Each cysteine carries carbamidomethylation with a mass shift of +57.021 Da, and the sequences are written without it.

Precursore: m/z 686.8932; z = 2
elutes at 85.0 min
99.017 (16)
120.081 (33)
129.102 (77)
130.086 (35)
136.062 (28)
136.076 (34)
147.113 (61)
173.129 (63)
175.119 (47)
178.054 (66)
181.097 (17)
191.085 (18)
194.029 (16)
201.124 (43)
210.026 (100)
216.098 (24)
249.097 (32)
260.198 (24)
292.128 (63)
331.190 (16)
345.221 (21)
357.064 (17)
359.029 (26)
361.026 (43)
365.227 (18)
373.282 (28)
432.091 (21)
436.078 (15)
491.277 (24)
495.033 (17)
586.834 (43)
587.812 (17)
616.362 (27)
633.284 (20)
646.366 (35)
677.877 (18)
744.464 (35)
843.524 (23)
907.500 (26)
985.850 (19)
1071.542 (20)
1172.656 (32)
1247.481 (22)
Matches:
1. SLTNNVKAGDLIK - 99%
Formula: C59H105N17O20
Theoretical neutral mass: 1371.7722 Da
Precursor mass error: -0.2 ppm
Matched intensity: 36%
Cleavages seen: 7 of 12
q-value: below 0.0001
From protein: Alanine--tRNA ligase (alaS, P67010)
Location: 823-835
Order taken from the database: S1-L2, T3-N5, A8-D10
Fragment assignments: 147.113 y1; 260.198 y2; 373.282 y3; 616.362 y6; 744.464 y7; 843.524 y8; 1172.656 y11; 586.834 y11^2; 201.124 b2; 129.102 y1-18; 130.086 y1-17; 173.129 a2

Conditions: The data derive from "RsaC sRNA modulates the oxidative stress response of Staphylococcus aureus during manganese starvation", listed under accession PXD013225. Sample source (organism): Staphylococcus aureus. Cytoplasmic protein extracts from cells grown 6 h, trypsin digestion, label-free spectral count nanoLC-MS/MS (TripleTOF 5600 or Q Exactive), in triplicate. Experimental condition: material: cytoplasmic proteins; method: label-free nanoLC-MS/MS. The protein sample was treated with trypsin for digestion.